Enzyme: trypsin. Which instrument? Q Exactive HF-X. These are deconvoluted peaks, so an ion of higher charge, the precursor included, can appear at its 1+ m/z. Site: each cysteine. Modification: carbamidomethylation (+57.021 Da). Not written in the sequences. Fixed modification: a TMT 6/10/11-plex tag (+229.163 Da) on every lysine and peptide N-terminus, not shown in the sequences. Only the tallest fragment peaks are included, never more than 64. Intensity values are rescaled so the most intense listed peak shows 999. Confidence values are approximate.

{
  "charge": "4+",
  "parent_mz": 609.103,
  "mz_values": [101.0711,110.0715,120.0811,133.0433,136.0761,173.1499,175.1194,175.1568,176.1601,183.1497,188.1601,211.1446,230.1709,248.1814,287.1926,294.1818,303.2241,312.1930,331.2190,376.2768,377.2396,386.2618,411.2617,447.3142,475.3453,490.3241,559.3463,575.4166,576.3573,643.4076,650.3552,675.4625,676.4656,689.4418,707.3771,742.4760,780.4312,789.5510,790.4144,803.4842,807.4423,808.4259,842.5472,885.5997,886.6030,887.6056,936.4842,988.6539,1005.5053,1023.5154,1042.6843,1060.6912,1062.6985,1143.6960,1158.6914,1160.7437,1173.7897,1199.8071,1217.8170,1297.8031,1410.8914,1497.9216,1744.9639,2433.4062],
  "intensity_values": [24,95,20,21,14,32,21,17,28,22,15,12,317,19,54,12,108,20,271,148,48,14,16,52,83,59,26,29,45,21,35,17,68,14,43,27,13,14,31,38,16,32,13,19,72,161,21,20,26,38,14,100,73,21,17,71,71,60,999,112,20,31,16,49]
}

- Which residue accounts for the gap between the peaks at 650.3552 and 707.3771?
  Spacing 57.0219 -> glycine (G), residue mass 57.0215.

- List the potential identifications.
  FICGTQSIHKNLEAK
Confidence: near certain, 99%

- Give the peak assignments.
  imm Q at 101.0711 | imm H at 110.0715 | imm F at 120.0811 | imm C(cam) at 133.0433 | whole tag at 230.1709 | y1 at 376.2768 | b1 at 377.2396 | y2 at 447.3142 | b2 at 490.3241 | y3 at 576.3573 | b3 at 650.3552 | y4 at 689.4418 | b4 at 707.3771 | a5 at 780.4312 | b5-H2O at 790.4144 | y5 at 803.4842 | b10-NH3++ at 807.4423 | b5 at 808.4259 | b6 at 936.4842 | b7-H2O at 1005.5053 | b7 at 1023.5154 | y6 at 1160.7437 | y7 at 1297.8031 | y8 at 1410.8914 | y9 at 1497.9216 | b11 at 1744.9639 | parent at 2433.4062

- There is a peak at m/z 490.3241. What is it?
  Peak at m/z 490.3241, assigned b2: the first 2 residues (FI), charge 1+.

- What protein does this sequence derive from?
  2-amino-3-ketobutyrate coenzyme A ligase, mitochondrial (GCAT, O75600), residues 104 to 118.